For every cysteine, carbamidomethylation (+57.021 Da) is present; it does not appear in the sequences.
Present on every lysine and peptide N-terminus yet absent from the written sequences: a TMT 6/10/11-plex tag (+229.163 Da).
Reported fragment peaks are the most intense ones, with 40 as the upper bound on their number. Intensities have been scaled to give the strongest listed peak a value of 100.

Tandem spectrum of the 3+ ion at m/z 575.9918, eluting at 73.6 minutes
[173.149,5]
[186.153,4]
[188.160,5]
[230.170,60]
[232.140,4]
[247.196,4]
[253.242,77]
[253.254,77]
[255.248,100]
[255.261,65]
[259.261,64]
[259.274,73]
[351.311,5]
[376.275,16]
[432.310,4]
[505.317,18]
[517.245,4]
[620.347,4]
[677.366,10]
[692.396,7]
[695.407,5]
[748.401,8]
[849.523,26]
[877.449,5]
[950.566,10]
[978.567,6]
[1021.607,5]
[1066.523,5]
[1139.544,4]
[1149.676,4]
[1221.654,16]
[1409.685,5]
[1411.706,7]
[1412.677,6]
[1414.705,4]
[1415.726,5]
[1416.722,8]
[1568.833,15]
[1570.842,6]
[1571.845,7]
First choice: KFN(deam)EAGDEK - 0.90
Elemental formula: C68[13C]12H127N14[15N]3O24; Calculated mass: 1724.9554 Da; Backbone bonds with an ion: 7 of 8; From protein: ATP synthase subunit alpha (MGAL_10B056553, A0A8B6CRC1); Taxon: Mytilus galloprovincialis; Measured neutral mass: 1724.954 Da; Stretches of unproven order: F2-N3
Labelled peaks:
[173.149,5] (n/a)
[186.153,4] (n/a)
[188.160,5] (n/a)
[230.170,60] (tag ion)
[232.140,4] (n/a)
[247.196,4] (n/a)
[253.242,77] (n/a)
[253.254,77] (n/a)
[255.248,100] (n/a)
[255.261,65] (n/a)
[259.261,64] (n/a)
[259.274,73] (n/a)
[351.311,5] (n/a)
[376.275,16] (y(1))
[432.310,4] (n/a)
[505.317,18] (y(2))
[517.245,4] (n/a)
[620.347,4] (y(3))
[677.366,10] (y(4))
[692.396,7] (n/a)
[695.407,5] (n/a)
[748.401,8] (y(5))
[849.523,26] (b(3))
[877.449,5] (y(6))
[950.566,10] (a(4))
[978.567,6] (b(4))
[1021.607,5] (n/a)
[1066.523,5] (n/a)
[1139.544,4] (y(8))
[1149.676,4] (n/a)
[1221.654,16] (b(7))
[1409.685,5] (n/a)
[1411.706,7] (n/a)
[1412.677,6] (n/a)
[1414.705,4] (n/a)
[1415.726,5] (n/a)
[1416.722,8] (n/a)
[1568.833,15] (n/a)
[1570.842,6] (n/a)
[1571.845,7] (n/a)

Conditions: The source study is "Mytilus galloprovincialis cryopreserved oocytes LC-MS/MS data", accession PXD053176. The biological material was derived from Mytilus galloprovincialis. Recorded for this sample: material: oocytes; multiplexed conditions: seawater control, DMSO 1.5 M, ethylene glycol 1.5 M, each cryoprotectant with flash freezing or monitored slow freezing; fraction: 3. Enzyme: trypsin. The data come from LTQ Orbitrap Elite.